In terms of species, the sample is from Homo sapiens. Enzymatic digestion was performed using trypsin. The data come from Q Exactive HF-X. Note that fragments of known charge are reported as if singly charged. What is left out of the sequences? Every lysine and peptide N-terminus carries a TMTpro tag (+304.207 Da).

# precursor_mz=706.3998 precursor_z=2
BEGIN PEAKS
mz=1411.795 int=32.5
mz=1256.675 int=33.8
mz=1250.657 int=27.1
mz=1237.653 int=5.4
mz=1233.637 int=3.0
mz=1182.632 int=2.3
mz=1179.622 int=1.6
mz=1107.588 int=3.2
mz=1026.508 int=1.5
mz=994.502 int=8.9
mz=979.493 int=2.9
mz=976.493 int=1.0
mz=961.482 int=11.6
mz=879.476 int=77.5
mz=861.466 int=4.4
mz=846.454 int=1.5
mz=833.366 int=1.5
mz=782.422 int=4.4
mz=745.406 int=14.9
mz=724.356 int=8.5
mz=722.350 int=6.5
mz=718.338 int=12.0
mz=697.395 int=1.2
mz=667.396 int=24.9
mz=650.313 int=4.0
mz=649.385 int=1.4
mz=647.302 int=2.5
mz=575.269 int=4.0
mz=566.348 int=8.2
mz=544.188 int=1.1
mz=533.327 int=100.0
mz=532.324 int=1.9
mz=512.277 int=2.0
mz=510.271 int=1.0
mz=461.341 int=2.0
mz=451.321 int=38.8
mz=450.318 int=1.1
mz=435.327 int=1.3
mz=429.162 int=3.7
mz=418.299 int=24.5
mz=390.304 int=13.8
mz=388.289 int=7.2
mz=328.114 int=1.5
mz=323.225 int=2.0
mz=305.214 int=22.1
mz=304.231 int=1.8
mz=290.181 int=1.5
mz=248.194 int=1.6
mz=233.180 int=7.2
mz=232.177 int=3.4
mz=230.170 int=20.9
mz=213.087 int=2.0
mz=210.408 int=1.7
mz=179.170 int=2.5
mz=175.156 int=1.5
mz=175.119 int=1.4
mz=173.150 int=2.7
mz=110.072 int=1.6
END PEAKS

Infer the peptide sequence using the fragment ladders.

Precursor neutral mass is 1410.785 Da (m/z 706.3998, charge state 2+).

The y-ion series, read from the C-terminus, with a start of 19.018 (water plus a proton):
y1 451.321: +432.303 = K(+304.21)
y2 566.348: +115.027 = D
y3 667.396: +101.048 = T
y4 782.422: +115.026 = D
y5 879.476: +97.054 = P
y6 994.502: +115.026 = D
Gap between the last y ion and the whole peptide (MH+): 417.29 = L/I with the terminal +304.21

b series from the N-terminal end, starting value H+ (1.007):
b1 418.299: +417.292 = L/I with the terminal +304.21
b2 533.327: +115.028 = D
b4 745.406: +212.079 = a gap that could be D + P
b5 846.454: +101.048 = T
b6 961.482: +115.028 = D
How far from the last b ion to MH+ minus water? 432.30 = K(+304.21)

Peptide: LDPDTDK | calculated mass: 1410.785 Da. The steps do not tell L from I, so the letters chosen there are not shown by the ladders.

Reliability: 0.99
Assignments: 213.087 is DP internal, 305.214 is intact tag, 328.114 is DPD internal, 390.304 is a1, 418.299 is b1, 429.162 is DPDT internal, 451.321 is y1, 533.327 is b2, 566.348 is y2, 649.385 is y3-H2O, 667.396 is y3, 697.395 is prec-H2O²⁺, 745.406 is b4, 782.422 is y4, 846.454 is b5, 861.466 is y5-H2O, 879.476 is y5, 961.482 is b6, 976.493 is y6-H2O, 994.502 is y6, 1411.795 is prec